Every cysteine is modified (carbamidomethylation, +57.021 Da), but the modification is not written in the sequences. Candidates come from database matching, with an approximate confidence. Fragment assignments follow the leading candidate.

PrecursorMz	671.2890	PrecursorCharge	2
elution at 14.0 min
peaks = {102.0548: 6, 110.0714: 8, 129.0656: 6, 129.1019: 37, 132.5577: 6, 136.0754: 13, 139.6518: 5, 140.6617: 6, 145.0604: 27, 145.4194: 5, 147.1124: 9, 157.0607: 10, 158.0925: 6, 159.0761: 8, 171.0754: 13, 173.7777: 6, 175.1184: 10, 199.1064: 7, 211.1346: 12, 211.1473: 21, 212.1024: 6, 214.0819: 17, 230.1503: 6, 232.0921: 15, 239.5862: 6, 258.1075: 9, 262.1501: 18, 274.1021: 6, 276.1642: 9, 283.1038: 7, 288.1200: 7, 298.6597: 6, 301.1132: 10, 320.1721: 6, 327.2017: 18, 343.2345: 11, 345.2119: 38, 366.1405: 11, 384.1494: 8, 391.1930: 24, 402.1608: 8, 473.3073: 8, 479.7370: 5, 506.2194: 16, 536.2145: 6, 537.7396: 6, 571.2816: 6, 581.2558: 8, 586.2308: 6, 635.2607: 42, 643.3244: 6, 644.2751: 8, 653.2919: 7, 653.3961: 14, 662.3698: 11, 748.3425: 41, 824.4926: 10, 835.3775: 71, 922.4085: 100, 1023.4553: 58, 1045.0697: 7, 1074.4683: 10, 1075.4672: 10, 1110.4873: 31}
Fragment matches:
175.12 → y1
262.15 → y2
391.19 → y3
506.22 → y4
635.26 → y5
748.34 → y6
835.38 → y7
922.41 → y8
1023.46 → y9
1110.49 → y10
145.06 → b2
232.09 → b3
158.09 → y1-NH3
214.08 → b3-H2O
301.11 → b4-H2O
402.16 → b5-H2O
102.05 → Imm-E
Best match: SGSSTSSIEDESR (very strong, 99%)
Modifications: none | Bonds covered: 11 of 12 | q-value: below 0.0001

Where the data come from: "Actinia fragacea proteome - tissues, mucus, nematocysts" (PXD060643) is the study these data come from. Organism(s): Actinia fragacea. The sample: material: nematocysts; extract: SDT buffer protein extract, trypsin digest. Enzymatic digestion was performed using trypsin. Data were collected on Q Exactive HF.